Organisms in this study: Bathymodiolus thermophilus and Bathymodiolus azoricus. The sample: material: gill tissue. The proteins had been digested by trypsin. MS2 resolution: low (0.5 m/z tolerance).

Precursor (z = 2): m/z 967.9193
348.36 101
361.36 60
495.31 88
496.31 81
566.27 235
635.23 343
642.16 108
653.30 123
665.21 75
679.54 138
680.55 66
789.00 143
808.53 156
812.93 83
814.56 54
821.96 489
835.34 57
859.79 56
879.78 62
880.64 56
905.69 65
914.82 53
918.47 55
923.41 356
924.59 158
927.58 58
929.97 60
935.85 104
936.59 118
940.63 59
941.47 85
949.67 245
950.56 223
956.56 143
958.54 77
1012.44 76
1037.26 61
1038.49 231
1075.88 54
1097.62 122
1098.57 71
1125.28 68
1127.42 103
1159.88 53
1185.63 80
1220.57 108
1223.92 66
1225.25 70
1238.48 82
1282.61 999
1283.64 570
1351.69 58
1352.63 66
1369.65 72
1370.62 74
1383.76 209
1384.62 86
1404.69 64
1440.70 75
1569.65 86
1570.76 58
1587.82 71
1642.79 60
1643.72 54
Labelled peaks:
* 348.36 = y3
* 495.31 = y4
* 566.27 = y5
* 679.54 = y6
* 808.53 = y7
* 923.41 = y8
* 1038.49 = y9
* 1185.63 = y10
* 1282.61 = y11
* 642.16 = y11 2+
* 1383.76 = y12
* 1642.79 = y15
* 821.96 = y15 2+
* 653.30 = b6
* 1012.44 = b9
* 1127.42 = b10
* 1369.65 = b12
* 1440.70 = b13
* 1587.82 = b14
* 812.93 = y15-H2O 2+
* 635.23 = b6-H2O
* 1238.48 = b11-H2O
* 1351.69 = b12-H2O
* 1352.63 = b12-NH3
* 1569.65 = b14-H2O
* 680.55 = y6 isotope
* 924.59 = y8 isotope
* 1283.64 = y11 isotope
* 1370.62 = b12 isotope
* 1384.62 = y12 isotope
* 1643.72 = y15 isotope
Proposed peptide: EYSGDTPFDN[+0.9840]EIAFSNK (99%)
Mass error: +1.2 ppm | Bonds covered: 11 of 16 | Measured neutral mass: 1933.824 Da